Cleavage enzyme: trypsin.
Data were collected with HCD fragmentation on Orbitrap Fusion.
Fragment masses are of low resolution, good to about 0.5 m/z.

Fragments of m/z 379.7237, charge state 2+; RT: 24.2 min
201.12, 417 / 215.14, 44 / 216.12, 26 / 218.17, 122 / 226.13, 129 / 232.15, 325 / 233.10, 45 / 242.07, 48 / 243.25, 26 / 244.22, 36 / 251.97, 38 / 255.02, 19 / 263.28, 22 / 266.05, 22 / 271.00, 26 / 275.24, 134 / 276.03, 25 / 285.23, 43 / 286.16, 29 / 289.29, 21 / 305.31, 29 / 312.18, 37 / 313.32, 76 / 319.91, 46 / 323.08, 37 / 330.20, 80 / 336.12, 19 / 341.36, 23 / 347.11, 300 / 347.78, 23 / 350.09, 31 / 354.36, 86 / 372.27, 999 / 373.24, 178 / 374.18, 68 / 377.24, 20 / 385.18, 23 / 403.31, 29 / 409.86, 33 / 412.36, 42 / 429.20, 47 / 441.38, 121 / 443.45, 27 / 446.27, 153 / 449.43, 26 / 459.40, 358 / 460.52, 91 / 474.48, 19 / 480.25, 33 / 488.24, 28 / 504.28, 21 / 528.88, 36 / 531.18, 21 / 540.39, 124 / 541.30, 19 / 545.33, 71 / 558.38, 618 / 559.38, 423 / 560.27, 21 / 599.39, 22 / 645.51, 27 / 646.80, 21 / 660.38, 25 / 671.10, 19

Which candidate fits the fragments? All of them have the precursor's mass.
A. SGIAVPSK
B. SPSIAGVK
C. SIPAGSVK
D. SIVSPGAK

D (SIVSPGAK).

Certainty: confident
Labelled peaks: b2 201.12 | y2 218.17 | y3 275.24 | y4 372.27 | y4 M+1 373.24 | y5-H2O 441.38 | y5 459.40 | y5 M+1 460.52 | y6-H2O 540.39 | y6 558.38